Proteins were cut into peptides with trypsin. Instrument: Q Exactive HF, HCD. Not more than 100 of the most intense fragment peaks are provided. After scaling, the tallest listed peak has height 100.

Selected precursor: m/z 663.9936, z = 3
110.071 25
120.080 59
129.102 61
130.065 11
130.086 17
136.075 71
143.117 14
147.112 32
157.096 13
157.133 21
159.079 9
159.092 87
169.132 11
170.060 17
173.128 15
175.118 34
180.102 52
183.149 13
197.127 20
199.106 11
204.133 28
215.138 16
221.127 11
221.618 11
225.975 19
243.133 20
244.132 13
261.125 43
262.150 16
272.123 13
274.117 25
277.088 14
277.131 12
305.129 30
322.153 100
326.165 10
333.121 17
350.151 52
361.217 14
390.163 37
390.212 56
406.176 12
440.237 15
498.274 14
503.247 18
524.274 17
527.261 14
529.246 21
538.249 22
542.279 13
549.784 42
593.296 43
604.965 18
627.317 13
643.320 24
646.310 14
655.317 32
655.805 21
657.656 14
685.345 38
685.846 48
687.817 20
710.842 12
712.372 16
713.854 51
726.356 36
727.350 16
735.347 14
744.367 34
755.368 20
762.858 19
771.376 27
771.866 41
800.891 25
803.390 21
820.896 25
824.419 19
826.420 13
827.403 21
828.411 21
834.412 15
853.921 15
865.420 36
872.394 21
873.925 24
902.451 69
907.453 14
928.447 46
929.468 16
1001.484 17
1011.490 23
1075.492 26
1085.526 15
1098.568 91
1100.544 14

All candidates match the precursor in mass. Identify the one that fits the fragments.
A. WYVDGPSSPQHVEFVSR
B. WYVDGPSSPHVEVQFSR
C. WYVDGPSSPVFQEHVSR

(C)
How many b and y ions match? 12 for A, 12 for B and 15 for C.

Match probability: 90%
Fragment annotation: 110.071 is imm. H; 120.080 is imm. F; 136.075 is imm. Y; 159.092 is imm. W; 175.118 is y1; 262.150 is y2; 272.123 is VDG internal; 322.153 is a2; 350.151 is b2; 361.217 is y3; 498.274 is y4; 549.784 is y9++; 593.296 is y10++; 627.317 is y5; 685.345 is y12++; 685.846 is y12++ isotope; 713.854 is y13++; 755.368 is y6; 762.858 is y14-NH3++; 771.376 is y14++; 820.896 is y15++; 902.451 is y7; 1098.568 is y9